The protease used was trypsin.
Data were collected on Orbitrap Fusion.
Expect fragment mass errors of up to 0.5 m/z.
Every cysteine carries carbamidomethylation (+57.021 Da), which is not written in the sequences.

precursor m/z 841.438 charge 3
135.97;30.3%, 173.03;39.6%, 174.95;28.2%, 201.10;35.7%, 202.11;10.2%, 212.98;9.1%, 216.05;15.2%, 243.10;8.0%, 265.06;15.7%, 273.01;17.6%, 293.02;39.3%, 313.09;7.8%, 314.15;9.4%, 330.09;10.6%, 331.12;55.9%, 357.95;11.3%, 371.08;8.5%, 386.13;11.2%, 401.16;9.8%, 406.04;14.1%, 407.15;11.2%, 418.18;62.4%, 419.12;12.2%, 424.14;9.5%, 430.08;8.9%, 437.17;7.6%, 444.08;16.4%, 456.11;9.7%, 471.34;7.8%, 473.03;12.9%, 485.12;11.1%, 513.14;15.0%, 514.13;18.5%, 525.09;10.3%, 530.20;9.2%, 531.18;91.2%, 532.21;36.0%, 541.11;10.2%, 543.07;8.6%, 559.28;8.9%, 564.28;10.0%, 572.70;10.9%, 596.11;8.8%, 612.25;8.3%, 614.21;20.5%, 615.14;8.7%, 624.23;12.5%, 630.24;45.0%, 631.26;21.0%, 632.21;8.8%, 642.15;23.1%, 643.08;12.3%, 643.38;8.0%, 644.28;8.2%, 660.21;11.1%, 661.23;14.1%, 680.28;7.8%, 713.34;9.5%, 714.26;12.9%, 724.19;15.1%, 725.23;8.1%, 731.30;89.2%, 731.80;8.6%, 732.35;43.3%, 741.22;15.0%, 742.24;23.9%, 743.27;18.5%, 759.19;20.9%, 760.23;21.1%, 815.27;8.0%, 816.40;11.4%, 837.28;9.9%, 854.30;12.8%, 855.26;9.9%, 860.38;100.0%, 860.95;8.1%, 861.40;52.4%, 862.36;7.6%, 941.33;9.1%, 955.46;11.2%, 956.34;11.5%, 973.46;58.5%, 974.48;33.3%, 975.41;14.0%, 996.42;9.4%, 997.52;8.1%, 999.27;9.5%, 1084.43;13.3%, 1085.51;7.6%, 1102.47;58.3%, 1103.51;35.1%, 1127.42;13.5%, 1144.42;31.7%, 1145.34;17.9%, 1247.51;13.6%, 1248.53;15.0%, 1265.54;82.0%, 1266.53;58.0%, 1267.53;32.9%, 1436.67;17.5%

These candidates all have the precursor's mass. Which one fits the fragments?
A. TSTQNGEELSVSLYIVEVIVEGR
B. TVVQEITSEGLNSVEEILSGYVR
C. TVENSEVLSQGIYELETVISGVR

The answer is TVENSEVLSQGIYELETVISGVR, option C. Series b and y, matched ions: 5 for A, 3 for B and 17 for C.

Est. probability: 0.99
Fragment ions: 860.38 -> y8, 531.18 -> y5, 731.30 -> y7, 1265.54 -> y11, 418.18 -> y4, 973.46 -> y9, 1102.47 -> y10, 1266.53 -> y11 13C, 331.12 -> y3, 630.24 -> y6, 173.03 -> a2, 532.21 -> y5 13C, 201.10 -> b2, 1103.51 -> y10 13C, 974.48 -> y9 13C, 1144.42 -> b11, 135.97 -> immonium Y, 174.95 -> y1, 742.24 -> b7-NH3, 642.15 -> b6-H2O, 631.26 -> y6 13C, 759.19 -> b7, 514.13 -> b5-NH3 or y5-NH3, 1145.34 -> b11 13C, 444.08 -> b4, 1248.53 -> y11-NH3, 513.14 -> b5-H2O or y5-H2O, 741.22 -> b7-H2O, 714.26 -> y7-NH3, 854.30 -> b8-H2O, 643.08 -> b6-H2O 13C, 419.12 -> y4 13C, 955.46 -> y9-H2O, 660.21 -> b6, 572.70 -> b11++, 330.09 -> b3, 713.34 -> y7-H2O, 996.42 -> y18++ or b18++, 941.33 -> b9-H2O, 612.25 -> y6-H2O, 313.09 -> y3-H2O